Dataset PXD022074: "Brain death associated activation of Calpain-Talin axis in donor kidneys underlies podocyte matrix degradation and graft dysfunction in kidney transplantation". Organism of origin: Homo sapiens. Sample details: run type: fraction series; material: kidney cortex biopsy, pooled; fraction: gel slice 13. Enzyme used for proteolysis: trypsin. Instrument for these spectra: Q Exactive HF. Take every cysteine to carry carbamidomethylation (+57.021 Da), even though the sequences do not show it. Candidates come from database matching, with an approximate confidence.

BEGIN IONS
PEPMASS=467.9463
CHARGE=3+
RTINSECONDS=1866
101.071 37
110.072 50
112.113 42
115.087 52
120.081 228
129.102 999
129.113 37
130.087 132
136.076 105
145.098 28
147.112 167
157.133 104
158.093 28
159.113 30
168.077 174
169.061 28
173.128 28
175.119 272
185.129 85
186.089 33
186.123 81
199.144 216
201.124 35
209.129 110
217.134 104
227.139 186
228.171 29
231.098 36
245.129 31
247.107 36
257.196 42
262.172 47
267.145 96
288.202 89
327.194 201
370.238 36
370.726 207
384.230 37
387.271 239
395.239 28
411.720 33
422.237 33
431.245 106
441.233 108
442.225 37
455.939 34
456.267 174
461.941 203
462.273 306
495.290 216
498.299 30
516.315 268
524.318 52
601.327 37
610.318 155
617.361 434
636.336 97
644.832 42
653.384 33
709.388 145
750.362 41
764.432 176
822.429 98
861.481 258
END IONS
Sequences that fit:
- QGVKKPFTEVIR: secure, 99%
PTMs: none | Monoisotopic mass: 1400.8140 Da | Share of listed intensity explained: 48% | Protein match: Alanine aminotransferase 1 (GPT, P24298) | Position in protein: 54-65 | Protein's organism: Homo sapiens | Measured neutral mass: 1400.817 Da | Residues the ladder does not order: Q1-G2, V3-K4
Assigned peaks: 101.07 a(1), 120.08 imm F, 129.11 imm R, 158.09 a(2), 168.08 b(2)-H2O, 169.06 b(2)-NH3, 175.12 y(1), 186.09 b(2), 217.13 internal PF-CO, 228.17 internal VK, 231.10 internal TE, 245.13 internal PF, 257.20 internal KK, 262.17 b(5)-H2O 2+, 267.15 b(3)-H2O, 288.20 y(2), 384.23 b(7)-H2O 2+, 387.27 y(3), 395.24 b(4)-H2O, 422.24 y(7)-H2O 2+, 431.25 y(7) 2+, 461.94 precursor-H2O 3+, 462.27 precursor-NH3 3+, 495.29 y(8) 2+, 498.30 y(4)-H2O, 516.32 y(4), 524.32 b(5)-NH3, 617.36 y(5), 764.43 y(6), 861.48 y(7)